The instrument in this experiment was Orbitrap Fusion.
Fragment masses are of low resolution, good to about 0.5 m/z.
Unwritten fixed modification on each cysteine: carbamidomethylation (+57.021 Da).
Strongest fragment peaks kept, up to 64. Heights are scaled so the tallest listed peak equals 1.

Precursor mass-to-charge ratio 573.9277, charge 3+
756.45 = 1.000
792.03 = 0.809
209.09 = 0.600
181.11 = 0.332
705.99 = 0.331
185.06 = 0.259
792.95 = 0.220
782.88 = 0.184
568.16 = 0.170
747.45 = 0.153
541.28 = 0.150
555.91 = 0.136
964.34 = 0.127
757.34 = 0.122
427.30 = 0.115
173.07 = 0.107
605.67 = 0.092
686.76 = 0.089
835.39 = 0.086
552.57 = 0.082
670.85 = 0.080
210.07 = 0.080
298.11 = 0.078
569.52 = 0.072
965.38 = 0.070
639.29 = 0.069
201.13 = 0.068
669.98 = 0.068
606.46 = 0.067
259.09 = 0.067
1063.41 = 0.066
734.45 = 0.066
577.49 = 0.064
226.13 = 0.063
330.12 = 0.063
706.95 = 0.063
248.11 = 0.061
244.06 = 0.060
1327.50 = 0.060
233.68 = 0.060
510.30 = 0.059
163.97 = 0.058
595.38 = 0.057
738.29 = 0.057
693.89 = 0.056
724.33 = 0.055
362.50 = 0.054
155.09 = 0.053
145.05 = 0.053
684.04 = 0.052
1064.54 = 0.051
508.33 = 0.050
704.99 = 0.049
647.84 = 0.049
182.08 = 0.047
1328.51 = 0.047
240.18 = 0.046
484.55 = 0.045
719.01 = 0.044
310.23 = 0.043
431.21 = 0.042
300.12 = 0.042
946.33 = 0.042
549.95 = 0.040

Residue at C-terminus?
It is arginine (R).

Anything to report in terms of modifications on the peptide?
Yes, the peptide is modified: a heavy SILAC label on R12 and a heavy SILAC label on R14.

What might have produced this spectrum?
HATAEEVEEEER(+10)DR(+10)
Match confidence: 99%

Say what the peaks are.
185.06 y1+, 300.12 y2+, 233.68 y3++, 595.38 y4+, 298.11 y4++, 724.33 y5+, 427.30 y6++, 541.28 y8++, 605.67 y9++, 705.99 y11++, 756.45 y12++, 792.03 y13++, 209.09 b2+, 310.23 b3+, 510.30 b5+, 639.29 b6+, 738.29 b7+, 835.39 y6-H2O+, 964.34 y7-H2O+, 747.45 y12-H2O++, 782.88 y13-H2O++, 181.11 a2+, 568.16 precursor-H2O+++, 965.38 y7-H2O+ M+1